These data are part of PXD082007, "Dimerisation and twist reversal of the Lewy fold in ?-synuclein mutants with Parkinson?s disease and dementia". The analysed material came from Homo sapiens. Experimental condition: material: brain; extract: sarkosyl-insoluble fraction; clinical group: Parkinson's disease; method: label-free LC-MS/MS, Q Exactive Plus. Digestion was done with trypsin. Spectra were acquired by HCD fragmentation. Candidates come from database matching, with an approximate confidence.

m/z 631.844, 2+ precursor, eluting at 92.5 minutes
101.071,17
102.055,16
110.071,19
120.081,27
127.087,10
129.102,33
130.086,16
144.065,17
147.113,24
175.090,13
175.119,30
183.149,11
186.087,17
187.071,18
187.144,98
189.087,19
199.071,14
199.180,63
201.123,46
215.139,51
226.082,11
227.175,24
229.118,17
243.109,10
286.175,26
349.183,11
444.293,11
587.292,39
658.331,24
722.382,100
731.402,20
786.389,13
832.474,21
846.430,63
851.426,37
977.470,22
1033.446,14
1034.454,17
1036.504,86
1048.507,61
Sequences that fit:
1. LLGQEPYLSSR	90%
PTMs: none
Calculated mass: 1261.6667 Da
Backbone bonds with an ion: 5 of 10
Species: Homo sapiens
Order taken from the database: G3-Q4, P6-L8
Identified fragments:
101.071,17 <Q immonium>
102.055,16 <E immonium>
110.071,19 <unassigned>
120.081,27 <unassigned>
127.087,10 <unassigned>
129.102,33 <unassigned>
130.086,16 <unassigned>
144.065,17 <unassigned>
147.113,24 <unassigned>
175.090,13 <unassigned>
175.119,30 <y1>
183.149,11 <unassigned>
186.087,17 <unassigned>
187.071,18 <unassigned>
187.144,98 <unassigned>
189.087,19 <unassigned>
199.071,14 <unassigned>
199.180,63 <a2>
201.123,46 <unassigned>
215.139,51 <unassigned>
226.082,11 <unassigned>
227.175,24 <b2>
229.118,17 <unassigned>
243.109,10 <unassigned>
286.175,26 <unassigned>
349.183,11 <y3>
444.293,11 <unassigned>
587.292,39 <unassigned>
658.331,24 <unassigned>
722.382,100 <y6>
731.402,20 <unassigned>
786.389,13 <unassigned>
832.474,21 <unassigned>
846.430,63 <unassigned>
851.426,37 <y7>
977.470,22 <unassigned>
1033.446,14 <unassigned>
1034.454,17 <unassigned>
1036.504,86 <y9>
1048.507,61 <unassigned>